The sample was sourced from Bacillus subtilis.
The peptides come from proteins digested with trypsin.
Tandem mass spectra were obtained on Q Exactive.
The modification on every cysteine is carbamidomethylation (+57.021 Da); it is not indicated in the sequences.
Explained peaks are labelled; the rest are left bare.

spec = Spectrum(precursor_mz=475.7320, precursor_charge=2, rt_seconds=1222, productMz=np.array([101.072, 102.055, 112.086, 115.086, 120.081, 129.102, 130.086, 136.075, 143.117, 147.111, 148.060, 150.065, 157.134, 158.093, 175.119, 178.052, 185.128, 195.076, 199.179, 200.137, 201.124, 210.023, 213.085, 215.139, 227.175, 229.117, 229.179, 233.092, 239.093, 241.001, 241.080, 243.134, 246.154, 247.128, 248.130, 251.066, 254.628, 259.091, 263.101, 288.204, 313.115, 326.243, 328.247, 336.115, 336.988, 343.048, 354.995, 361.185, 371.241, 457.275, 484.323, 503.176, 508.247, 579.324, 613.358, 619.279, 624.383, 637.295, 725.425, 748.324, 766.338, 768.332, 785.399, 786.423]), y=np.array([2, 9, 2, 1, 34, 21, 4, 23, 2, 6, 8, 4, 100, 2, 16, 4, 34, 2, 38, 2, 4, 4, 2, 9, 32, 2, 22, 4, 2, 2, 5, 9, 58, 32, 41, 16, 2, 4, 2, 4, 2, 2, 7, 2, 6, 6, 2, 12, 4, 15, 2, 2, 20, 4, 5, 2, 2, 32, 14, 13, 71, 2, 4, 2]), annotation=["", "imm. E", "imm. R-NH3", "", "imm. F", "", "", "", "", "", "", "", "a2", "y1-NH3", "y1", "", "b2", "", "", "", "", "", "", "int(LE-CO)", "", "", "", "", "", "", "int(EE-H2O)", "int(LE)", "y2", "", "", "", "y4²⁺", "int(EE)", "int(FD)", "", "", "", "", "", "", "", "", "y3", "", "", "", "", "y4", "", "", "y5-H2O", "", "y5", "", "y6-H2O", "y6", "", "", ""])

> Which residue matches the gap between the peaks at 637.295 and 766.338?
Spacing 129.043 -> glutamate (E), residue mass 129.043.

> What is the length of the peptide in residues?
Its length is 8 residues.

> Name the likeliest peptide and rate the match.
ALEEFDAR (secure)